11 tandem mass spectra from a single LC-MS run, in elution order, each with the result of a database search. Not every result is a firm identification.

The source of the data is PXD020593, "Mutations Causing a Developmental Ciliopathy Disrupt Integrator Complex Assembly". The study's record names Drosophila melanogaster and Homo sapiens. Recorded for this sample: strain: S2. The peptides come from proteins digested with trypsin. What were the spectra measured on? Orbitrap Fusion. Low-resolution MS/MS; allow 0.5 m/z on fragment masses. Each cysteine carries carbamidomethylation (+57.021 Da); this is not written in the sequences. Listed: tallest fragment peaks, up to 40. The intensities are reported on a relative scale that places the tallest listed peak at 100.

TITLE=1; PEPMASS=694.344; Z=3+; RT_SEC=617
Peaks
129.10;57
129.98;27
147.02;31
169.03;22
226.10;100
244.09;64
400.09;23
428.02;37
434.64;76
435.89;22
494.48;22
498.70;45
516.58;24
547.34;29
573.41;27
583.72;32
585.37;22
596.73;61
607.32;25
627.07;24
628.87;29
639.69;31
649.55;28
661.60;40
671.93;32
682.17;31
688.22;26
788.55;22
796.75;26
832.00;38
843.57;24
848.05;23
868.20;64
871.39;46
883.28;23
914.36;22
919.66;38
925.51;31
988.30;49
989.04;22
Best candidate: SDEGNEKEVPKPQEQAAPK - fairly high, 90%
Fragment annotation: 129.10 y1-18, 147.02 y1, 226.10 y2-18, 244.09 y2, 434.64 y8^2+, 494.48 b9^2+, 498.70 y9^2+, 547.34 y10^2+, 596.73 y11^2+, 607.32 b11^2+, 627.07 y17^3+, 661.60 y12^2+, 688.22 prec-18^3+, 868.20 y8, 919.66 b17^2+, 988.30 b9

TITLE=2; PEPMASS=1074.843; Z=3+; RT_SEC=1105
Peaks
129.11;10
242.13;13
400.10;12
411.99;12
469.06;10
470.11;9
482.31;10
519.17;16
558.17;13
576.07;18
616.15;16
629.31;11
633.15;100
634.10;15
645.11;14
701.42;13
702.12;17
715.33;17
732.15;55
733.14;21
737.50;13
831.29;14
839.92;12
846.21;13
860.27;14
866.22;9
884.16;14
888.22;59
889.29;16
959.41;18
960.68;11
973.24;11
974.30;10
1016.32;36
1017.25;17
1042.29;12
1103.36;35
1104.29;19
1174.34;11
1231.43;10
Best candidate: ASLQSASGSLASGSAATSSGAAGGGGASGAGVVGGNNSGK - fairly high, 90%
Fragment annotation: 400.10 b4, 469.06 b5-18, 519.17 y5, 558.17 b6, 576.07 y6, 616.15 y15^2+ or y7-17, 633.15 y7, 634.10 y7 iso1, 645.11 b7, 702.12 b8, 732.15 y8, 733.14 y8 iso1, 831.29 y9, 839.92 b20^2+, 866.22 b21-18^2+, 888.22 y10 or y23^2+, 959.41 y11, 973.24 b11, 1016.32 y12, 1017.25 y12 iso1, 1042.29 b12-18, 1103.36 y13, 1104.29 y13 iso1, 1174.34 y14, 1231.43 y15

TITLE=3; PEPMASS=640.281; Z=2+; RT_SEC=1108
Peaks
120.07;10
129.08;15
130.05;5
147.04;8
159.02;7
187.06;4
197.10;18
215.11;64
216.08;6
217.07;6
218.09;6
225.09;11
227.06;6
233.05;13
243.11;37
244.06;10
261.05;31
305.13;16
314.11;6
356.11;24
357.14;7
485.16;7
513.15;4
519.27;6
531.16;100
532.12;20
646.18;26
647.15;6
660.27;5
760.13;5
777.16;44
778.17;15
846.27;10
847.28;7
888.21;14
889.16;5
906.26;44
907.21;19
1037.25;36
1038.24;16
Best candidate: ELMEMDPESAK - high, 99%
Fragment annotation: 129.08 y1-18, 147.04 y1, 215.11 a2, 218.09 y2, 225.09 b2-18, 243.11 b2, 305.13 y3, 356.11 b3-18, 357.14 b3-18 iso1, 485.16 b4-18, 513.15 y5-18, 519.27 y9^2+, 531.16 y5, 532.12 y5 iso1, 646.18 y6, 647.15 y6 iso1, 760.13 y7-17, 777.16 y7, 778.17 y7 iso1, 846.27 b7, 888.21 y8-18, 906.26 y8, 907.21 y8 iso1, 1037.25 y9, 1038.24 y9 iso1

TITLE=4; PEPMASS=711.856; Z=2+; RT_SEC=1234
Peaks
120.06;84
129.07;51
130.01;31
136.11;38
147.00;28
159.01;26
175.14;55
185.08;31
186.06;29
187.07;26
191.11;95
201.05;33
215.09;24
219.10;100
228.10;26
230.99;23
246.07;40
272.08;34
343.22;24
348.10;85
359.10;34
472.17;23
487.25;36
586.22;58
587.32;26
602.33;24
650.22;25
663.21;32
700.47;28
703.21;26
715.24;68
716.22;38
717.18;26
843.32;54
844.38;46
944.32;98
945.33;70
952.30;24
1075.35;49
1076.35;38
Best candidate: FAEMTQEVQIAR - high, 99%
Fragment annotation: 175.14 y1, 191.11 a2, 201.05 b2-18, 219.10 b2, 228.10 y2-18, 246.07 y2, 348.10 b3, 359.10 y3, 487.25 y4, 586.22 y5, 587.32 y5 iso1, 715.24 y6, 716.22 y6 iso1, 843.32 y7, 944.32 y8, 945.33 y8 iso1, 1075.35 y9, 1076.35 y9 iso1

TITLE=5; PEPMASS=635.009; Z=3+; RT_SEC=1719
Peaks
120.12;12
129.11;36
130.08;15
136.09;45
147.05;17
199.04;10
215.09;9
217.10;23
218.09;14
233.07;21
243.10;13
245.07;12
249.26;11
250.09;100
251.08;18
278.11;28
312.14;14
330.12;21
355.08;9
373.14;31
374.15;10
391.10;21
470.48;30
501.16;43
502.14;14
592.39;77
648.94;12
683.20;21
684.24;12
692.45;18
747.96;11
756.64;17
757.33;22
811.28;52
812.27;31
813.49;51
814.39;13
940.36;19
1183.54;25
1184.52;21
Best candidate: NYLESLPFKPNVPWAK - high, 99%
Fragment annotation: 120.12 imm F, 136.09 imm Y, 147.05 y1, 218.09 y2, 250.09 a2, 278.11 b2, 373.14 b3-18, 374.15 b3-18 iso1, 391.10 b3, 470.48 y8^2+, 501.16 y4, 592.39 y10^2+, 648.94 y11^2+, 692.45 y12^2+, 747.96 y13-18^2+, 757.33 y13^2+, 811.28 y7, 812.27 y7 iso1, 813.49 y14^2+, 1183.54 y10, 1184.52 y10 iso1

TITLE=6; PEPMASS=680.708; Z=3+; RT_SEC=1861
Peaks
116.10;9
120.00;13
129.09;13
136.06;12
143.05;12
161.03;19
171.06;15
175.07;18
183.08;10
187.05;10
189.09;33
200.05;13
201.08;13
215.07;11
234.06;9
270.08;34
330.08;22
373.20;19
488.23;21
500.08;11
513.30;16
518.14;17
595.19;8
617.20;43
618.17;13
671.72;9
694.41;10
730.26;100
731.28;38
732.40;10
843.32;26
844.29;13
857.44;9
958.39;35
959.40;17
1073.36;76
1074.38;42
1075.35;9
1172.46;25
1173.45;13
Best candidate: QVVNLVCQMLQVDPLKR - fairly high, 90%
Fragment annotation: 175.07 y1, 200.05 a2, 513.30 y4, 694.41 y11^2+, 857.44 y14^2+

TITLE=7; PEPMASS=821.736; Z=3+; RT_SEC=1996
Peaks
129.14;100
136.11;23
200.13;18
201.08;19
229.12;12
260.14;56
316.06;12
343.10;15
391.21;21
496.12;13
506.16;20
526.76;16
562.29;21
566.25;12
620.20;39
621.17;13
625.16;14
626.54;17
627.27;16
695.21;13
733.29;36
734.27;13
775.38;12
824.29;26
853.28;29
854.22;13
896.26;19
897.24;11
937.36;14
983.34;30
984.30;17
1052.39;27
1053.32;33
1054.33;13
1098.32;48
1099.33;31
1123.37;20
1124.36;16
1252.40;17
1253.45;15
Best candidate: KAPPTAEELDAELDSYINDMKI - high, 99%
Fragment annotation: 136.11 imm Y, 200.13 b2, 260.14 y2, 391.21 y3, 506.16 y4, 526.76 b10^2+, 562.29 b11^2+, 566.25 b6, 620.20 y5, 621.17 y5 iso1, 626.54 b12^2+, 695.21 b7, 733.29 y6, 734.27 y6 iso1, 775.38 b15-18^2+, 824.29 b8, 896.26 y7, 897.24 y7 iso1, 937.36 b9, 983.34 y8, 984.30 y8 iso1, 1052.39 b10, 1098.32 y9, 1099.33 y9 iso1, 1123.37 b11, 1124.36 b11 iso1, 1252.40 b12, 1253.45 b12 iso1

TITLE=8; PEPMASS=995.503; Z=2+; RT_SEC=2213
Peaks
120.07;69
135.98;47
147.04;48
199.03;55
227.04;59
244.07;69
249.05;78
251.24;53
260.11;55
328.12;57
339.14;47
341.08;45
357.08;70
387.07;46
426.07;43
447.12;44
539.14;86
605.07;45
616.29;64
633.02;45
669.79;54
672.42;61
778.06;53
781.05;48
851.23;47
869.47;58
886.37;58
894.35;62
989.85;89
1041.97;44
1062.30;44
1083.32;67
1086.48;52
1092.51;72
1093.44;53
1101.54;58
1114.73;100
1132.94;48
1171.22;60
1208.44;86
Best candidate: LYSTWMGGSILASLDTFK - low, 60%
Fragment annotation: 120.07 imm F, 135.98 imm Y, 147.04 y1, 249.05 a2, 605.07 y12^2+, 894.35 y8, 1208.44 y12

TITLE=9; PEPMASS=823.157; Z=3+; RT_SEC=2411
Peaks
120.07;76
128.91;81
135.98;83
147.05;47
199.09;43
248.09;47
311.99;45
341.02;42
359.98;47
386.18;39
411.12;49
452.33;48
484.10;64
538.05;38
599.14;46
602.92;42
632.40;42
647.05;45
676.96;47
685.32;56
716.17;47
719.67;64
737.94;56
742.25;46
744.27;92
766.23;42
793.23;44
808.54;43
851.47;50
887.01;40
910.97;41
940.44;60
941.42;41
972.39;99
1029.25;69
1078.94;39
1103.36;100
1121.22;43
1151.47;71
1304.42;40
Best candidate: TPLVLKLATLSVKYFFVGLTEK - fairly high, 90%
Fragment annotation: 120.07 imm F, 128.91 y1-18, 135.98 imm Y, 147.05 y1, 199.09 b2, 311.99 b3, 411.12 b4, 719.67 y19^3+, 766.23 y13^2+, 793.23 y7, 940.44 y8, 941.42 y8 iso1, 972.39 y17^2+, 1029.25 y18^2+, 1078.94 y19^2+, 1103.36 y9

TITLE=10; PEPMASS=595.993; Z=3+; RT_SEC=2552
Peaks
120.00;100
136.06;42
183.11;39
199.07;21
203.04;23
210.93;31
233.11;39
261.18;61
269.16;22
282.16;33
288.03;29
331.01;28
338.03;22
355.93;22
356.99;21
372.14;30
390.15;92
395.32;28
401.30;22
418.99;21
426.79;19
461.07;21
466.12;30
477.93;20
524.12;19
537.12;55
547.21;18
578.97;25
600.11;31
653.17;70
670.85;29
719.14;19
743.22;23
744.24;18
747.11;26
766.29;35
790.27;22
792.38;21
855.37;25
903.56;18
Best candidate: LEEPIALAPIPYEFIA - fairly high, 90%
Fragment annotation: 120.00 imm F, 136.06 imm Y, 203.04 y2, 372.14 b3, 418.99 b8^2+, 461.07 y4-18, 524.12 b10^2+, 653.17 b6, 719.14 b13^2+, 766.29 b7, 792.38 b14^2+

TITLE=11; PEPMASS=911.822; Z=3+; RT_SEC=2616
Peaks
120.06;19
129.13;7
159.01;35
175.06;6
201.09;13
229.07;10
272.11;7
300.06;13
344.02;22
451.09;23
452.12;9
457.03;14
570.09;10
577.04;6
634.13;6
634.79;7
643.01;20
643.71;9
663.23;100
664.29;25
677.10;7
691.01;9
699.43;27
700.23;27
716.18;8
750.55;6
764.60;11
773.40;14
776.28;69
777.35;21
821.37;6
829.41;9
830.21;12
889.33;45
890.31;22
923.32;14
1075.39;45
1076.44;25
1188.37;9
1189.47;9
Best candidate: DLDLLEKENTNIFLWLLPDIYR - high, 99%
Fragment annotation: 120.06 imm F, 159.01 imm W, 175.06 y1, 229.07 b2 or b4^2+, 344.02 b3, 451.09 y3, 452.12 y3 iso1, 457.03 b4, 570.09 b5, 634.13 b11-18^2+, 643.01 b11^2+, 663.23 y5, 664.29 y5 iso1, 773.40 b13^2+, 776.28 y6, 777.35 y6 iso1, 830.21 b14^2+ or y20-17^3+, 889.33 y7, 890.31 y7 iso1, 923.32 b15^2+, 1075.39 y8, 1076.44 y8 iso1, 1188.37 y9